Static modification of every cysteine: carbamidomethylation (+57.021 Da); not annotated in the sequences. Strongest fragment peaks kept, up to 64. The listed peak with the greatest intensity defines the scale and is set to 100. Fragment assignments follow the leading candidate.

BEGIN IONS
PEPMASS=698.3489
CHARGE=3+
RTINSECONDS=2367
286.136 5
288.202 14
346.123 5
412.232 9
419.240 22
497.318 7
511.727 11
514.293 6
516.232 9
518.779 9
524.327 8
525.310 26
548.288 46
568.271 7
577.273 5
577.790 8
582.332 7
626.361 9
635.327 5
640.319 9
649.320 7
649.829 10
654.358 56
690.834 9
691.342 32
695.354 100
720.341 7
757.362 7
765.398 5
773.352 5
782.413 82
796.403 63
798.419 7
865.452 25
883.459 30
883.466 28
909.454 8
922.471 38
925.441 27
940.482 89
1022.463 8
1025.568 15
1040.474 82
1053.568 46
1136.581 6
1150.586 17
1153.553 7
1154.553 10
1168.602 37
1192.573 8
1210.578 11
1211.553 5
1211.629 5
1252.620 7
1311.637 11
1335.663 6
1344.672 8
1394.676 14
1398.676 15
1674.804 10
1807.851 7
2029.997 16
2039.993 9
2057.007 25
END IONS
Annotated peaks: 288.20 -> y2, 419.24 -> y3, 548.29 -> y4, 695.35 -> y5, 796.40 -> y6, 925.44 -> y7, 1040.47 -> y8, 1153.55 -> y9, 577.27 -> y9²⁺, 1210.58 -> y10, 1311.64 -> y11, 720.34 -> y12²⁺, 412.23 -> b4, 525.31 -> b5, 654.36 -> b6, 782.41 -> b7, 883.47 -> b8, 940.48 -> b9, 1053.57 -> b10, 1168.60 -> b11, 649.32 -> b12²⁺, 1398.68 -> b13, 1674.80 -> b15, 1022.46 -> y8-H2O, 511.73 -> y8-H2O²⁺, 568.27 -> y9-H2O²⁺, 1192.57 -> y10-H2O, 765.40 -> b7-NH3, 865.45 -> b8-H2O, 922.47 -> b9-H2O, 518.78 -> b10-NH3²⁺, 1150.59 -> b11-H2O, 640.32 -> b12-H2O²⁺, 690.83 -> b13-H2O²⁺, 691.34 -> b13-NH3²⁺, 497.32 -> a5, 626.36 -> a6, 1025.57 -> a10, 346.12 -> internal DET
Best match: GRPTLEQTGLDETFEMIR
Probability correct: 99%
Other contenders: n/a
PTMs: none | Formula: C89H145N25O31S | Mass error: -0.5 ppm | Matched intensity: 81% | Bonds covered: 13 of 17 | Observed mass: 2092.025 Da | Order taken from the database: G1-T4, I17-R18

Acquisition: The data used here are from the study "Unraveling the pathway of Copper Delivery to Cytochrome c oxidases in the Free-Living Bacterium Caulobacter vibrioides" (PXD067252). Sample from Caulobacter vibrioides NA1000. Conditions of this sample: strain: NA1000; material: whole cells. The protease here was trypsin. Acquisition was done on timsTOF Pro.